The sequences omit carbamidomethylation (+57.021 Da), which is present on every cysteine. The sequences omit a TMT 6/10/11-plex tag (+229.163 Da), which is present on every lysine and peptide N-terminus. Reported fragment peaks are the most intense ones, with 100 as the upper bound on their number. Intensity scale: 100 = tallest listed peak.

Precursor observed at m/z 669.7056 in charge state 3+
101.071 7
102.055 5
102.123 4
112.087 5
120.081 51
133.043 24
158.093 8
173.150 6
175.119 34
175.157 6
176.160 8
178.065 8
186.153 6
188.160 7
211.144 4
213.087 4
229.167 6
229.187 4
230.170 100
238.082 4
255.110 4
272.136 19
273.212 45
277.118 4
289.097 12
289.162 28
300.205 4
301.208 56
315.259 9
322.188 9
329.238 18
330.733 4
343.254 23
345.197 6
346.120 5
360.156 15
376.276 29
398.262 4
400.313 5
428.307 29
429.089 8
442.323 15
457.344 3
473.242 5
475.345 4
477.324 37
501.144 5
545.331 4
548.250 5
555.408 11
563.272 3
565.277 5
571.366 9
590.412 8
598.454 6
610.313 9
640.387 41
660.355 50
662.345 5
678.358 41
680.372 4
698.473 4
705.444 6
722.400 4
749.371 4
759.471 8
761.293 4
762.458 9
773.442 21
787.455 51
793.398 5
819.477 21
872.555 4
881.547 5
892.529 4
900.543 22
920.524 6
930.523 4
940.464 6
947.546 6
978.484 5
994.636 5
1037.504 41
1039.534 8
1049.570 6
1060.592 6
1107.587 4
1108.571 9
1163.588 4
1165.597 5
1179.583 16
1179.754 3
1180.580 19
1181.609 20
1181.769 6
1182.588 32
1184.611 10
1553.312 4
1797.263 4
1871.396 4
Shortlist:
1. VVPDFICQGGDITK (99%)
Mass error: +1.9 ppm; Matched intensity: 37%; Bonds covered: 12 of 13; Order not fixed by the main ion series: P3-D4
Peak identities: 101.07 Imm-Q | 120.08 Imm-F | 133.04 Imm-C(cam) | 230.17 whole tag | 329.24 b1 | 346.12 internal CQG | 360.16 internal PDF | 376.28 y1 | 400.31 a2 | 428.31 b2 | 473.24 internal PDFI | 477.32 y2 | 590.41 y3 | 640.39 b4 | 705.44 y4 | 762.46 y5 | 787.46 b5 | 819.48 y6 | 900.54 b6 | 947.55 y7

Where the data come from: The biological material was derived from Rattus norvegicus. Experimental condition: strain: INS-1E; material: cell lysate; medium: Krebs-Ringer bicarbonate HEPES buffer; multiplexed conditions: high glucose 16.7 mM and low glucose 2.5 mM at 5, 30 and 60 min. The protease used was trypsin. Spectra were acquired on LTQ Orbitrap Elite.